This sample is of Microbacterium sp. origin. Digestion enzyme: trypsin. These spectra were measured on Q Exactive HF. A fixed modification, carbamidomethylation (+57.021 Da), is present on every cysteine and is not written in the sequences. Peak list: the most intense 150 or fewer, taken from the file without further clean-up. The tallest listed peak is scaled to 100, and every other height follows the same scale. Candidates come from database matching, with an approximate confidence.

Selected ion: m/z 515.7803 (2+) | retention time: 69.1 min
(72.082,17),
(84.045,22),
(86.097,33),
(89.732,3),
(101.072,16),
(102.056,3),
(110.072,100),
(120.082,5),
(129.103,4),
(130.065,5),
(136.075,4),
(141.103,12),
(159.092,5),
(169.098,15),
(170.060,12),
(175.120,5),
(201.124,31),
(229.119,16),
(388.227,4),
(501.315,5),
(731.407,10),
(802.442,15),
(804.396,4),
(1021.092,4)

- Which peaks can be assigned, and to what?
  y1+ at 175.120 | y4+ at 388.227 | y5+ at 501.315 | y7+ at 731.407 | y8+ at 802.442 | b2+ at 229.119 | a2+ at 201.124 | Imm-V at 72.082 | Imm-E-H2O at 84.045 | Imm-L/I at 86.097 | Imm-E at 102.056

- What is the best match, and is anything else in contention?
  DLATELGVGR
Confidence: 99%
Alternative assignments: -

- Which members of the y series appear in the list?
  y1, y4, y5, y7 and y8.

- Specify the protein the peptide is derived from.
  GntR family transcriptional regulator (PWF71_13095, A0AAJ5SKL9, Microbacterium maritypicum), residues 36 to 45 (not unique: other genes encoding it, 2).